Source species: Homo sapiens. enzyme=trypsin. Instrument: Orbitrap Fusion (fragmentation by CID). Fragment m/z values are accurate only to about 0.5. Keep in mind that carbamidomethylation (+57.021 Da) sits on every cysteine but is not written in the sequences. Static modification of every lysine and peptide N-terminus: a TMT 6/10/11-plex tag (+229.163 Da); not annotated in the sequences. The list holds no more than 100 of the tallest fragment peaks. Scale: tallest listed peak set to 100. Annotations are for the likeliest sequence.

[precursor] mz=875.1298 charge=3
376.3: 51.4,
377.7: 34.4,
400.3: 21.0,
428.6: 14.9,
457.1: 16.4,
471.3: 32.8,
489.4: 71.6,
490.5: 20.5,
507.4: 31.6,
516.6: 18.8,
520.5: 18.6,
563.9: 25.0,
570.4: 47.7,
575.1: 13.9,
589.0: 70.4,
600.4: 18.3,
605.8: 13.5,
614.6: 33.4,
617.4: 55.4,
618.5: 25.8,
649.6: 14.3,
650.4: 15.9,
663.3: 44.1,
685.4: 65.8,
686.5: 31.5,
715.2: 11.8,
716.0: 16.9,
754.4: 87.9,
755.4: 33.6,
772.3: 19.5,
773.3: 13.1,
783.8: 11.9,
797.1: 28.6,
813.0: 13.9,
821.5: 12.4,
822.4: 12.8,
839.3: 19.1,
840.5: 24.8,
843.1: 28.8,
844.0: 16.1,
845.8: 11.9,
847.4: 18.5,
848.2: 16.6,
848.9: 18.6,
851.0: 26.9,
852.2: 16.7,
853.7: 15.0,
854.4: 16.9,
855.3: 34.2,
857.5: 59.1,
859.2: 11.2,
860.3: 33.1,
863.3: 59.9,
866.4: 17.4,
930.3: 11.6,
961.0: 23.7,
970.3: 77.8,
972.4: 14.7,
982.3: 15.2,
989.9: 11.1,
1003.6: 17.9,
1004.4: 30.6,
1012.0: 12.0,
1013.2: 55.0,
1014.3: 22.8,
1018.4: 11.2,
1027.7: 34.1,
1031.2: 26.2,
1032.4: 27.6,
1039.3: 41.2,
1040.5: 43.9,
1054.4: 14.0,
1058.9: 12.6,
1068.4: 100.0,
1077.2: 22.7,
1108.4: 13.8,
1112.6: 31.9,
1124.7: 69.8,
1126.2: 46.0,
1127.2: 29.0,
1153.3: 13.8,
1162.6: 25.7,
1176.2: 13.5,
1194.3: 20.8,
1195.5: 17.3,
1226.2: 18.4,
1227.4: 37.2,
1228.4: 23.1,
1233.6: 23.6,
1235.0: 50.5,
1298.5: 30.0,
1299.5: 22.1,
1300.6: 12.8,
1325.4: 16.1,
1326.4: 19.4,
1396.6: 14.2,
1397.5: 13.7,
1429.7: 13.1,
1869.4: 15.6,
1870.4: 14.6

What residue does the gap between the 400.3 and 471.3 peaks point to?
The interval measures 71.0 and matches alanine (A), residue mass 71.0.

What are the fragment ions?
376.3  y1 +K
489.4  y2 +L
617.4  y3 +Q
754.4  y4 +H
982.3  y6 +LD
1039.3  y7 +G
520.5  y7^2+
563.9  y8^2+ +S
1227.4  y9 +T
614.6  y9^2+
1298.5  y10 +A
1429.7  y11 +M
797.1  y12^2+ +Y
847.4  y13^2+ +T
970.3  y16^2+ +STG
1027.7  y17^2+ +D
1077.2  y18^2+ +V
1112.6  y19^2+ +A
400.3  b2 +AV
471.3  b3 +A
570.4  b4 +V
685.4  b5 +D
772.3  b6 +S
930.3  b8 +TG
1325.4  b11 +TYM
663.3  b11^2+
1396.6  b12 +A
821.5  b15^2+ +TSG
1004.4  b18^2+ +LDH
1068.4  b19^2+ +Q
1124.7  b20^2+ +L
600.4  y3-17
589.0  b10-18^2+
783.8  b14-18^2+
490.5  y2 isotope
618.5  y3 isotope
686.5  b5 isotope
755.4  y4 isotope
1228.4  y9 isotope
1299.5  y10 isotope
1397.5  b12 isotope

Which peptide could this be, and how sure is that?
  AVAVDSTGTYMATSGLDHQLK [99%]

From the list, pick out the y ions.
y1, y2, y3, y4, y6, y7, y8, y9, y10, y11, y12, y13, y16, y17, y18 and y19.